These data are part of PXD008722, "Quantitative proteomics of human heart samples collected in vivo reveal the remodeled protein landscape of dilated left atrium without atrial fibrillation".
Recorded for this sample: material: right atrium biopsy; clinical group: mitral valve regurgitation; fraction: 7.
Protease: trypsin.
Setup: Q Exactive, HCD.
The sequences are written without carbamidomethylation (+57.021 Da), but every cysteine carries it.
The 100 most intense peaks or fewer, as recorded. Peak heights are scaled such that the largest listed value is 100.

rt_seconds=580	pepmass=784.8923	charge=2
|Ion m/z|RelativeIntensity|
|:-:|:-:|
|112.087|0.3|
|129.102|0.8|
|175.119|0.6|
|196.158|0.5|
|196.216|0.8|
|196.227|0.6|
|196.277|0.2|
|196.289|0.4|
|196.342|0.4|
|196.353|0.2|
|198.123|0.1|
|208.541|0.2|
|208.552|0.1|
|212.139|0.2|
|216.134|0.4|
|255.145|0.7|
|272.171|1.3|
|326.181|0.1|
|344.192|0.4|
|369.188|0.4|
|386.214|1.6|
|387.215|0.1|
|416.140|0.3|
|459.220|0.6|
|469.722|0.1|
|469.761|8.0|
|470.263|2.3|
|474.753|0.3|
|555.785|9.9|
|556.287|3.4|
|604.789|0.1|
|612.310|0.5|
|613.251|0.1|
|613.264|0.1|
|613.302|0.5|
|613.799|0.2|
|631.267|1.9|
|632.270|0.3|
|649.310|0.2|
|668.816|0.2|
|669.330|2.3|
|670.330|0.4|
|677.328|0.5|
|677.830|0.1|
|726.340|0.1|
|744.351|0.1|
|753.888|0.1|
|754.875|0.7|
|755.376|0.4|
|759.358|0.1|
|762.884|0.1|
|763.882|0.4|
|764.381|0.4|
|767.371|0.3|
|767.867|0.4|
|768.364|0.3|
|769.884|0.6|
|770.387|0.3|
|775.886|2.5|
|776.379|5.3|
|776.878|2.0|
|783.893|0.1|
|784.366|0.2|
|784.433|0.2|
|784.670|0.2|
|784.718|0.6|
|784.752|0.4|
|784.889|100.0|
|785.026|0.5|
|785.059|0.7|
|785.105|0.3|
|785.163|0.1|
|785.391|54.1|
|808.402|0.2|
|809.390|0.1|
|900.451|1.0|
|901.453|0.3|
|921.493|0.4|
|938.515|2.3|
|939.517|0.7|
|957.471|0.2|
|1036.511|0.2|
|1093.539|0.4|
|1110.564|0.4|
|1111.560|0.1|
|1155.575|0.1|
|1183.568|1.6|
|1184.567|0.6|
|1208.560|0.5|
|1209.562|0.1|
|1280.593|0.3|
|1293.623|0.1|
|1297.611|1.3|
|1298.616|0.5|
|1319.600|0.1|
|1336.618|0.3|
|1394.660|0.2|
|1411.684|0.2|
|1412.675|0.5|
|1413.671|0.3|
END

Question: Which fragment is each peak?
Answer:
* 175.119 = y(1)
* 272.171 = y(2)
* 386.214 = y(3)
* 612.310 = y(5)
* 669.330 = y(6)
* 938.515 = y(8)
* 469.761 = y(8)++
* 1110.564 = y(10)
* 555.785 = y(10)++
* 613.302 = y(11)++
* 677.328 = y(12)++
* 216.134 = b(2)
* 344.192 = b(3)
* 459.220 = b(4)
* 631.267 = b(6)
* 744.351 = b(7)
* 900.451 = b(8)
* 957.471 = b(9)
* 1183.568 = b(11)
* 1297.611 = b(12)
* 649.310 = b(12)++
* 1394.660 = b(13)
* 255.145 = y(2)-NH3
* 369.188 = y(3)-NH3
* 808.402 = y(7)-NH3
* 921.493 = y(8)-NH3
* 1093.539 = y(10)-NH3
* 1208.560 = y(11)-NH3
* 604.789 = y(11)-NH3++
* 1336.618 = y(12)-NH3
* 668.816 = y(12)-NH3++
* 198.123 = b(2)-H2O
* 326.181 = b(3)-H2O
* 613.251 = b(6)-H2O
* 726.340 = b(7)-H2O
* 1036.511 = b(10)-H2O
* 1280.593 = b(12)-NH3
* 1155.575 = a(11)
* 775.886 = precursor-H2O++
* 776.379 = precursor-NH3++
* 784.889 = precursor++
* 416.140 = QDGD internal
* 112.087 = immonium R-NH3
* 387.215 = y(3) 13C
* 470.263 = y(8)++ 13C
* 556.287 = y(10)++ 13C
* 613.799 = y(11)++ 13C
* 632.270 = b(6) 13C
* 670.330 = y(6) 13C
* 677.830 = y(12)++ 13C
* 776.878 = precursor-NH3++ 13C
* 901.453 = b(8) 13C
* 939.517 = y(8) 13C
* 1111.560 = y(10) 13C
* 1184.567 = b(11) 13C
* 1209.562 = y(11)-NH3 13C
* 1298.616 = b(12) 13C

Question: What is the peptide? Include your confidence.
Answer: SKQDGDLRGPENPR
How sure: confident